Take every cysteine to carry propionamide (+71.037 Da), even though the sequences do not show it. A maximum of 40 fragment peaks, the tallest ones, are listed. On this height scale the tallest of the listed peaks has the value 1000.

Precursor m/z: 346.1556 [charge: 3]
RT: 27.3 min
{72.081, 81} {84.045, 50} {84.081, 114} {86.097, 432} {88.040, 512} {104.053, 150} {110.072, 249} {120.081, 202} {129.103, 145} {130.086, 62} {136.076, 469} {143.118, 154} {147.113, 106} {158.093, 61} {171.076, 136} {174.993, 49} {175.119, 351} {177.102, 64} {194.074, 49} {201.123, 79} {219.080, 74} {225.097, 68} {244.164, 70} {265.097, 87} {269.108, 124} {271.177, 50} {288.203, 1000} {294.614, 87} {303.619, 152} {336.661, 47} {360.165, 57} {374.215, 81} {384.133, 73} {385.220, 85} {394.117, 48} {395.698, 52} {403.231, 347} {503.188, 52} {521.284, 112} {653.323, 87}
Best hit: DMHSYDIR - 99%
Mods: none | Chemical formula: C43H65N13O15S | Calculated mass: 1035.4444 Da | Share of listed intensity explained: 68% | Order taken from the database: D1-M2, S4-Y5
Annotated peaks:
ion	m/z
imm. L/I	86.097
a1	88.040
imm. M	104.053
imm. H	110.072
imm. Y	136.076
y1-NH3	158.093
y1	175.119
a2	219.080
internal HS	225.097
internal MH	269.108
y2-NH3	271.177
y2	288.203
b3	384.133
y3-H2O	385.220
y6^2	395.698
y3	403.231
internal HSYD	503.188
y5	653.323

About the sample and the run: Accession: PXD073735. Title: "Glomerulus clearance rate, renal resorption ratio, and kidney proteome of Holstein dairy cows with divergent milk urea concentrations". Sampled organism(s): Bos taurus. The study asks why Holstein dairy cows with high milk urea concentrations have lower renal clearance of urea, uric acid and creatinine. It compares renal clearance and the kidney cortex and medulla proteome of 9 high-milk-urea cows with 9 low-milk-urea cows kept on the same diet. Sample details: strain: German Holstein; material: kidney cortex and medulla; medium: total mixed ration, 15% crude protein. The protein sample was treated with trypsin for digestion. Recorded on Q Exactive HF.